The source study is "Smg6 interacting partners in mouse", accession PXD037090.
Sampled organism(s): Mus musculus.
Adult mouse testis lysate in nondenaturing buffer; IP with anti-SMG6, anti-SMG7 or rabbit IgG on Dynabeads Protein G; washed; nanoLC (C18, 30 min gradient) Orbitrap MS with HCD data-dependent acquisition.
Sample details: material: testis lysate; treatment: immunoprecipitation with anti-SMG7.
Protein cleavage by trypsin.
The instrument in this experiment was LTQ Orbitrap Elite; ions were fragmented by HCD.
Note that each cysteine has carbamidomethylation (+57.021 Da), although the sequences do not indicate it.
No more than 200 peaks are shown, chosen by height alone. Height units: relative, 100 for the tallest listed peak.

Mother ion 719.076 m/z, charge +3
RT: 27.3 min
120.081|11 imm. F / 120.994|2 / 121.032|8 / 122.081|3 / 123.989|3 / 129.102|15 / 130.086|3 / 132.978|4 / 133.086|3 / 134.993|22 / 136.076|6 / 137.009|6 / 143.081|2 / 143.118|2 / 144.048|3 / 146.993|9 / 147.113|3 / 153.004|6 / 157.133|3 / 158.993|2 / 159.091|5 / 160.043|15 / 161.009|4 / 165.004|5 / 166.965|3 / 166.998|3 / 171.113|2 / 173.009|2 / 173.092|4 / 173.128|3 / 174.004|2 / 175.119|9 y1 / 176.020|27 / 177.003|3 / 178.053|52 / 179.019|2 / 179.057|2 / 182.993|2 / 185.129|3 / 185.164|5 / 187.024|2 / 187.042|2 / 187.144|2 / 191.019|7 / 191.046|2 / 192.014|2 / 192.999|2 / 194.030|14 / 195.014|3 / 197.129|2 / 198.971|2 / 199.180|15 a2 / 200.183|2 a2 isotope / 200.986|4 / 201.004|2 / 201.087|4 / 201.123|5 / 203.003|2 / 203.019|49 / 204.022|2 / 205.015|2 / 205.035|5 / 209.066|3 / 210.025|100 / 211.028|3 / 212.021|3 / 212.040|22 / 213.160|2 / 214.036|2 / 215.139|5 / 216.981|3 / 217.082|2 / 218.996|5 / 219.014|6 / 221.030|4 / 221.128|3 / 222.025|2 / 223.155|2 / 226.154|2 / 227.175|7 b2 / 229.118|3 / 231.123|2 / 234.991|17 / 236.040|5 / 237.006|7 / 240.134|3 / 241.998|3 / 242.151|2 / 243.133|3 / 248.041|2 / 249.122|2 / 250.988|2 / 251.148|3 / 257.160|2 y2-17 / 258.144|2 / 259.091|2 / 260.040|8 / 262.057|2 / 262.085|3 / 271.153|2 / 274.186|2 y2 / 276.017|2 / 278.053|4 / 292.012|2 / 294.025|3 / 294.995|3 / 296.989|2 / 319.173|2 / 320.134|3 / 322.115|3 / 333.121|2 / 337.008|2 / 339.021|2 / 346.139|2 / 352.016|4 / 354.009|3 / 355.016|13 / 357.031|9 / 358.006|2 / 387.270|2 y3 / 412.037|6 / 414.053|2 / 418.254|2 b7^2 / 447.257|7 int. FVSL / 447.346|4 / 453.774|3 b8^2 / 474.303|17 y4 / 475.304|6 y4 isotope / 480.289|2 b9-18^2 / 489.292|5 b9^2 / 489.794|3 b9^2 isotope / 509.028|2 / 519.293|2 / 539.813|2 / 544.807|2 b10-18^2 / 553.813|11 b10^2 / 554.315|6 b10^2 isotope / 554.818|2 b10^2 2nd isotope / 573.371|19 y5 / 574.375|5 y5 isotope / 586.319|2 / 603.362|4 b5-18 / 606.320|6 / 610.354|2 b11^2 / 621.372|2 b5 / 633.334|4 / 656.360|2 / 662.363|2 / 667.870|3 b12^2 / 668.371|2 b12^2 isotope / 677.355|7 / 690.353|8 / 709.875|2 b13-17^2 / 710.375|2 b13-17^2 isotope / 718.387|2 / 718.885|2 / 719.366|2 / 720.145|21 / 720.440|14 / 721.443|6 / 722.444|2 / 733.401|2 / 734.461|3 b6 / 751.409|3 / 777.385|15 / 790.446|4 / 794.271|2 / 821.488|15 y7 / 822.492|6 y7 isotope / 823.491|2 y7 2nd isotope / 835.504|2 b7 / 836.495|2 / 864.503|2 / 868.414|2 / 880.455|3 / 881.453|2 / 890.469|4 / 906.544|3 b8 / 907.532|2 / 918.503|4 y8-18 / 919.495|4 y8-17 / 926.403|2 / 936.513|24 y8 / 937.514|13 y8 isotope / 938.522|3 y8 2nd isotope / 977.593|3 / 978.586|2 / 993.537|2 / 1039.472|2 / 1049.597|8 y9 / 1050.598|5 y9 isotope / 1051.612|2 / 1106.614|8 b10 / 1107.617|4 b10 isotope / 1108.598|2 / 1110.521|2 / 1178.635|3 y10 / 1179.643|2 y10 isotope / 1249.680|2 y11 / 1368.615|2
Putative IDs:
- LLEKHITAAEIDTFVSLVR (0.99)
Mods: none | Calculated mass: 2154.2049 Da | Share of listed intensity explained: 25% | Bond coverage: 14 of 18 | Source protein: Inositol 1,4,5-trisphosphate-gated calcium channel ITPR1 (Itpr1, P11881) | Residues: 605-623 | Measured neutral mass: 2154.206 Da | Residues whose order the peaks leave open: E3-H5, T13-F14